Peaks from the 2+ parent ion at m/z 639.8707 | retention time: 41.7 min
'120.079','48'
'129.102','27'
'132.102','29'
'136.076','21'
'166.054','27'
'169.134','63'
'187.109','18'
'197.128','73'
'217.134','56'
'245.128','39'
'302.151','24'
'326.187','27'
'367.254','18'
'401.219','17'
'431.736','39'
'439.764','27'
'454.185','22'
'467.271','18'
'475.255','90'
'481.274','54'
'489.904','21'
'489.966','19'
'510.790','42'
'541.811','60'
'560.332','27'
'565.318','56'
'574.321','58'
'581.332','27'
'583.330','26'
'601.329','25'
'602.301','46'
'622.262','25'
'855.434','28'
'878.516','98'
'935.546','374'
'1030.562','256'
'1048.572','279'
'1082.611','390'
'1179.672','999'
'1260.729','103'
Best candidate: VPFGPHRGLSVL
Posterior probability: 99%
Precursor mass error: +1.9 ppm
Intensity explained: 83%
Cleavages seen: 7 of 11
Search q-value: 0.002
Measured neutral mass: 1277.727 Da
Order not shown by the fragments: P5-L9
Peak annotations:
120.079: immonium F
132.102: y1
169.134: a2
187.109: internal-SV
197.128: b2
217.134: internal-PF-CO
245.128: internal-PF
302.151: internal-PFG
326.187: b3-H2O
401.219: b4
439.764: y8(2+)
481.274: b9(2+)
541.811: y10(2+)
565.318: b11-H2O(2+)
574.321: b11(2+)
581.332: y11-H2O(2+)
878.516: y8
935.546: y9
1030.562: b10-H2O
1048.572: b10
1082.611: y10
1179.672: y11

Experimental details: The sample comes from Homo sapiens. Sample conditions: strain: C1R.B*07:02; material: B-lymphoblastoid cells; genotype: transfected with HLA-B*07:02; treatment: uninfected; extract: HLA class I peptides immunopurified with W6/32 antibody; fraction: pool 4. The peptides were analyzed without enzymatic digestion. Spectrometer: Q Exactive.